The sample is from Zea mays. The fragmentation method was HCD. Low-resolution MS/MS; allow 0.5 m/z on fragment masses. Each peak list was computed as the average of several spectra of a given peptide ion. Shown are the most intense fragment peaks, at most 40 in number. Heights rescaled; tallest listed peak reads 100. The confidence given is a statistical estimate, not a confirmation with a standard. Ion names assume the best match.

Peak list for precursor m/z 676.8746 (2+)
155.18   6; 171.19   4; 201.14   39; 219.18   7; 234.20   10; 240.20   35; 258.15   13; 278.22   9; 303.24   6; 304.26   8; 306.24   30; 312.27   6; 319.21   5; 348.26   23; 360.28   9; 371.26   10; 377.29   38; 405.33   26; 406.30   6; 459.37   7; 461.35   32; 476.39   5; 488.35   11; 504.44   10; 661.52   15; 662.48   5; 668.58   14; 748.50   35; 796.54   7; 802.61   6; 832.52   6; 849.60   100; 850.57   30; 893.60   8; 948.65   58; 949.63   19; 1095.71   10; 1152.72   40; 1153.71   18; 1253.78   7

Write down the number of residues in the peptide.
13 residues in total.

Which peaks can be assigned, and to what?
y(2) 234.20, y(3) 348.26, y(4) 461.35, y(6) 661.52, y(7) 748.50, y(8) 849.60, y(9) 948.65, y(10) 1095.71, y(11) 1152.72, y(12) 1253.78, b(2) 201.14, b(3) 258.15, b(4) 405.33, b(5) 504.44, y(8)-NH3 832.52, b(3)-H2O 240.20, a(4) 377.29, a(5) 476.39, b(4) isotope 406.30, y(6) isotope 662.48, y(8) isotope 850.57, y(9) isotope 949.63, y(11) isotope 1153.71

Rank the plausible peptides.
VTGFVTSTVLNSK
Conf.: 99%

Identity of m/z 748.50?
m/z 748.50 represents y(7), namely the last 7 residues (STVLNSK), charge 1+.

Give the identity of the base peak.
m/z 849.60 is due to y(8), that is, the last 8 residues (TSTVLNSK), charge 1+.

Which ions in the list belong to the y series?
y2, y3, y4, y6, y7, y8, y9, y10, y11 and y12.

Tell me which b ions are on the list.
b2, b3, b4 and b5.